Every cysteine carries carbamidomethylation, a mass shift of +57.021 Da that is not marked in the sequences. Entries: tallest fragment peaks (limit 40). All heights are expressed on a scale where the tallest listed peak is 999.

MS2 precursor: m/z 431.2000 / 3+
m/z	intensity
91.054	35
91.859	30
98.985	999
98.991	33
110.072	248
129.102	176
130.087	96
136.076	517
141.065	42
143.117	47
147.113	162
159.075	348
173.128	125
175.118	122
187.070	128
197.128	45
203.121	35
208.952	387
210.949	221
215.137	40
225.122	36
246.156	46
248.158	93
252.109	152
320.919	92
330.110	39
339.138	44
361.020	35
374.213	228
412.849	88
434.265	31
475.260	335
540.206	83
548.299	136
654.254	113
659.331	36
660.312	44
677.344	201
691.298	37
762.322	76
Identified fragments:
175.118: y1+
246.156: y2+
374.213: y3+
475.260: y4+
252.109: b2+
339.138: b3+
540.206: b5+
654.254: b6+
110.072: imm H
136.076: imm Y
Top hit: HNSSNNYTQAR - high
Modified residues: none
Share of listed intensity explained: 33%
Backbone bonds with an ion: 8 of 10
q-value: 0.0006
From protein: RNA polymerase II degradation factor 1 (DEF1, P35732)
Protein positions: 116-126
Precursor neutral mass: 1290.578 Da

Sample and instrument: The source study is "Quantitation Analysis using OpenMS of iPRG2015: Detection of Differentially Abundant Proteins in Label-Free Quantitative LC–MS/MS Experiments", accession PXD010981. The sample is from Saccharomyces cerevisiae. Yeast tryptic digest (200 ng) spiked with six protein digests; reduced, iodoacetamide-alkylated, trypsin digested; 110 min C18 nanoLC gradient on Easy-nLC 1000; Q Exactive DDA top-10 HCD, profile mode. Conditions of this sample: strain: S288c (ATCC 204508); material: tryptic digest of whole cells with spiked-in protein digests; spike-in mixture: sample 1. Peptides were produced with trypsin as the protease. The spectra come from Q Exactive, and fragmentation was by HCD.